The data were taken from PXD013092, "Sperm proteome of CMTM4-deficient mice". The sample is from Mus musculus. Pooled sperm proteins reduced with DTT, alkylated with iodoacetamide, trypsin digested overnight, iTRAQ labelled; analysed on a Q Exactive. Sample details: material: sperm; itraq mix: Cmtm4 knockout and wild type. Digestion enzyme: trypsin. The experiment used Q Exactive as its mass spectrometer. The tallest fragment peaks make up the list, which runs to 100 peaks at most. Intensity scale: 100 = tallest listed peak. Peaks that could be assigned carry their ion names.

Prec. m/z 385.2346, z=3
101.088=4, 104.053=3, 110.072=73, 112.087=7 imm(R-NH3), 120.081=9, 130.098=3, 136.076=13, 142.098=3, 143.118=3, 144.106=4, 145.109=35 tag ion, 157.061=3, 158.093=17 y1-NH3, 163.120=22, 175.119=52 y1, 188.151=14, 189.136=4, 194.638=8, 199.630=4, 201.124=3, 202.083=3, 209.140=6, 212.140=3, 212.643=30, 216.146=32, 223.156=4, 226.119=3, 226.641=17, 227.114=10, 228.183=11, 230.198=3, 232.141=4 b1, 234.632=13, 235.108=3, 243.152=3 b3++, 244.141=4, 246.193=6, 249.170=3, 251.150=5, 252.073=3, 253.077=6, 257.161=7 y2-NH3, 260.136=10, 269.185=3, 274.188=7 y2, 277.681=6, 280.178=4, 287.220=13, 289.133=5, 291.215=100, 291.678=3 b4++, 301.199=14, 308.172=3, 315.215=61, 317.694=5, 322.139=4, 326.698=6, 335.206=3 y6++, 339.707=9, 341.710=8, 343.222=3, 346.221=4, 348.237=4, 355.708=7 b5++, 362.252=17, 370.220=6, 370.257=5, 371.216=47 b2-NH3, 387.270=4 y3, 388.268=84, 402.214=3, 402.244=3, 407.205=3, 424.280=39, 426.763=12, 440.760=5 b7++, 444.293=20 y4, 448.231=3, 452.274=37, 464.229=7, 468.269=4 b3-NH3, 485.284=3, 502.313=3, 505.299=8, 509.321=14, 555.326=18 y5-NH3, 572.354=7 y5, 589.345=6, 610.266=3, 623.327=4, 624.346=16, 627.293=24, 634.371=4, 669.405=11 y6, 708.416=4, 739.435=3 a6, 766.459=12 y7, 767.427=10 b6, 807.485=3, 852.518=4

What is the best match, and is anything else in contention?
(itraq4)-SRPPQGLVR
Reliability: 99%

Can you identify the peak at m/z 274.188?
m/z 274.188 represents y2, namely the last 2 residues (VR), charge 1+.